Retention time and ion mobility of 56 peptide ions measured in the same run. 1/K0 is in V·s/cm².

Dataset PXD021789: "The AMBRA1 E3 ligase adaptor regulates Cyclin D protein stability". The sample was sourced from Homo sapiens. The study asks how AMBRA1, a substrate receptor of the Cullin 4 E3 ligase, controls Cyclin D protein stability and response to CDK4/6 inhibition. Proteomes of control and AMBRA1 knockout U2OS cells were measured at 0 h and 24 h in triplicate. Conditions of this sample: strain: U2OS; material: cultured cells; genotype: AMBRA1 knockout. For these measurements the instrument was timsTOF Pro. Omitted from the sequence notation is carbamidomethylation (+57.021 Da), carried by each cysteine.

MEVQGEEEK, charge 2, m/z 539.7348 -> 1/K0 0.890, RT 1.6 min
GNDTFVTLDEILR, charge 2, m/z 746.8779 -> 1/K0 1.027, RT 29.8 min
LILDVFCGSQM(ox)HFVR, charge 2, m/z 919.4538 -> 1/K0 1.192, RT 25.4 min
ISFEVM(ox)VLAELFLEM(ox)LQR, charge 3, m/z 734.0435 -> 1/K0 0.982, RT 47.0 min
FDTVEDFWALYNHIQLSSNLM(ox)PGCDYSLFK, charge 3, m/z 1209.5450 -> 1/K0 1.116, RT 39.5 min
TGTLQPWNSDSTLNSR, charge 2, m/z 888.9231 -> 1/K0 1.107, RT 17.2 min
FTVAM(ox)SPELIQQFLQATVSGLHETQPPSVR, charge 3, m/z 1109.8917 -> 1/K0 1.246, RT 40.8 min
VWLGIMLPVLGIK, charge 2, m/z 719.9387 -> 1/K0 1.039, RT 40.0 min
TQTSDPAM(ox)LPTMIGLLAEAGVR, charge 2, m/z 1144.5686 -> 1/K0 1.253, RT 36.6 min
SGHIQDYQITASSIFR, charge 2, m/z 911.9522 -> 1/K0 1.129, RT 21.6 min
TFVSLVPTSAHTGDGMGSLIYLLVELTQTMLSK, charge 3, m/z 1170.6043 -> 1/K0 1.217, RT 47.1 min
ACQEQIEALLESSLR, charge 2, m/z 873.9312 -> 1/K0 1.109, RT 29.2 min
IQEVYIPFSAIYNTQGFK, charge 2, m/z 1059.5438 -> 1/K0 1.216, RT 31.9 min
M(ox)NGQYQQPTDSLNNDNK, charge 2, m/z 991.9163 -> 1/K0 1.136, RT 8.7 min
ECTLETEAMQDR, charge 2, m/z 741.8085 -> 1/K0 1.004, RT 11.2 min
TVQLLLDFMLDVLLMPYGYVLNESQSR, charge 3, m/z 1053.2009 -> 1/K0 1.103, RT 47.2 min
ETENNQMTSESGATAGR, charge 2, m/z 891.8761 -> 1/K0 1.057, RT 5.5 min
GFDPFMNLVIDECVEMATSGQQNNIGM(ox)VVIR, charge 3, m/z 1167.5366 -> 1/K0 1.130, RT 39.4 min
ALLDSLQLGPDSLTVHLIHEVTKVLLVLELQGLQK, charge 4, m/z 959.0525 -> 1/K0 1.154, RT 47.0 min
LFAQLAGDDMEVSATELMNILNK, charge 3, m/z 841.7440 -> 1/K0 1.078, RT 40.0 min
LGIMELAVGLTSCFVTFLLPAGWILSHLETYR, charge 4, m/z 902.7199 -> 1/K0 1.143, RT 47.3 min
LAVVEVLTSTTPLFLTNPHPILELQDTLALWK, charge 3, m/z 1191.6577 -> 1/K0 1.185, RT 45.5 min
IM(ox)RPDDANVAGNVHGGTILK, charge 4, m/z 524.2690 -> 1/K0 0.875, RT 14.1 min
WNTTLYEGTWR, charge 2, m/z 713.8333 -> 1/K0 0.975, RT 21.2 min
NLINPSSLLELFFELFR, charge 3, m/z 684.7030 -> 1/K0 0.946, RT 47.2 min
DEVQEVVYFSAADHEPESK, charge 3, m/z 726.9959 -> 1/K0 0.997, RT 20.6 min
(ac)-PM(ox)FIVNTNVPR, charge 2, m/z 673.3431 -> 1/K0 1.021, RT 23.5 min
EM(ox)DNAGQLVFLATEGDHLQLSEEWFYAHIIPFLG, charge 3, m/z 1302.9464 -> 1/K0 1.216, RT 45.9 min
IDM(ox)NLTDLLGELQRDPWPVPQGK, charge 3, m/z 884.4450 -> 1/K0 1.013, RT 35.4 min
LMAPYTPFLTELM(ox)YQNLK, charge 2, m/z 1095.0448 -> 1/K0 1.223, RT 34.1 min
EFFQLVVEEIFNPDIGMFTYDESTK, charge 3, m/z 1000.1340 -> 1/K0 1.052, RT 46.2 min
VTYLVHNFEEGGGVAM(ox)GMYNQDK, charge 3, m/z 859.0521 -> 1/K0 1.115, RT 20.7 min
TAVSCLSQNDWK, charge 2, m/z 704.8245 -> 1/K0 0.991, RT 14.8 min
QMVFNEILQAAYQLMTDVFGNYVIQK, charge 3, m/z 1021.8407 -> 1/K0 1.208, RT 47.2 min
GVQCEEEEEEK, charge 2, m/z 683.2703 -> 1/K0 0.942, RT 0.4 min
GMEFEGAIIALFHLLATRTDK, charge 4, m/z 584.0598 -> 1/K0 0.866, RT 44.1 min
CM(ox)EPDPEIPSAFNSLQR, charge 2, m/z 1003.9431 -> 1/K0 1.169, RT 22.2 min
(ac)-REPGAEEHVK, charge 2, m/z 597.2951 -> 1/K0 0.942, RT 3.6 min
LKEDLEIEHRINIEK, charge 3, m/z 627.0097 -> 1/K0 0.859, RT 26.8 min
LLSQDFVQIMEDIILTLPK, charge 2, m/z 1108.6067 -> 1/K0 1.271, RT 47.1 min
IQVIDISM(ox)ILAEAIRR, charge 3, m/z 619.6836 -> 1/K0 0.902, RT 37.4 min
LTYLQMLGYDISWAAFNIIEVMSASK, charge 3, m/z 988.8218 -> 1/K0 1.125, RT 47.3 min
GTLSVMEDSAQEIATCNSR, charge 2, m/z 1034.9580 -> 1/K0 1.184, RT 21.5 min
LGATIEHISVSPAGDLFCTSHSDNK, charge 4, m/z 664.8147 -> 1/K0 0.962, RT 22.5 min
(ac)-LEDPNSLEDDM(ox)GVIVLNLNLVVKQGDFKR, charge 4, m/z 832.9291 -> 1/K0 1.009, RT 30.7 min
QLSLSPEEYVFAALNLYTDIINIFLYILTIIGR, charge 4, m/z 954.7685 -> 1/K0 1.139, RT 47.8 min
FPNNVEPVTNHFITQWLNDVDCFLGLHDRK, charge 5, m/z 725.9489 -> 1/K0 0.916, RT 41.4 min
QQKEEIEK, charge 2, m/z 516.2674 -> 1/K0 0.861, RT 1.5 min
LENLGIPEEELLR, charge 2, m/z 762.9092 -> 1/K0 1.051, RT 25.4 min
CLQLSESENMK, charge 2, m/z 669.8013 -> 1/K0 0.963, RT 12.4 min
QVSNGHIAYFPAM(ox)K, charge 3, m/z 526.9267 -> 1/K0 0.903, RT 13.8 min
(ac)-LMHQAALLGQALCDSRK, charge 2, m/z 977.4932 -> 1/K0 1.190, RT 34.6 min
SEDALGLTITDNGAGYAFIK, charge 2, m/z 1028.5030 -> 1/K0 1.196, RT 28.4 min
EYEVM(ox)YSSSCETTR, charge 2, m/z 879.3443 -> 1/K0 1.074, RT 10.9 min
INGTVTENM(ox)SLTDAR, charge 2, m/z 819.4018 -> 1/K0 1.059, RT 11.6 min
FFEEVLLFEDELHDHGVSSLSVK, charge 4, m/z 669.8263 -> 1/K0 0.925, RT 33.9 min